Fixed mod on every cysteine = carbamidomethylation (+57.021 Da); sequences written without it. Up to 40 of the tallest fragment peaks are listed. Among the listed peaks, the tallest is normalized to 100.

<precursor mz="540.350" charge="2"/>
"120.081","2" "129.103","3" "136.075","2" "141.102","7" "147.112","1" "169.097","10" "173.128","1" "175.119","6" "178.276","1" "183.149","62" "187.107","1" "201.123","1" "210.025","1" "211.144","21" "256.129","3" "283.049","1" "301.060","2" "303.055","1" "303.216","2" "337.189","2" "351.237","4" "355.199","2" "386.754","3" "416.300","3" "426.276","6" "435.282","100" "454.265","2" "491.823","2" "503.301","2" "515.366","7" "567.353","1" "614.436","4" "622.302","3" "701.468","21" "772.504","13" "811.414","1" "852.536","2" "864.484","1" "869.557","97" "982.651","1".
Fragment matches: y1+ = 175.119, y2+ = 303.216, y3+ = 416.300, y4+ = 515.366, y5+ = 614.436, y6+ = 701.468, y6++ = 351.237, y7+ = 772.504, y7++ = 386.754, y8+ = 869.557, y8++ = 435.282, y9+ = 982.651, y9++ = 491.823, b2+ = 211.144, y8-NH3+ = 852.536, y8-H2O++ = 426.276, a2+ = 183.149, internal PA-CO = 141.102, internal PA = 169.097, internal SV = 187.107, internal PAS = 256.129, internal PASV = 355.199, internal PASVV = 454.265, internal PASVVL = 567.353
Assignment: PIPASVVLKR
Assignment confidence: 99%
Mods: none
Chemical formula: C50H90N14O12
Calculated monoisotopic mass: 1078.6863 Da
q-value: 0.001
Source protein: A-kinase anchor protein 4 (AKAP4, Q5JQC9)
Protein positions: 360-369

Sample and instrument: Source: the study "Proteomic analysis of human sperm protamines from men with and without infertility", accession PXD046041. Sample from Homo sapiens. Sample details: material: sperm; extract: acid-extracted protamines, gel bands of protamine 1 and 2. Digestion of the proteins employed trypsin. The data come from Orbitrap Fusion Lumos.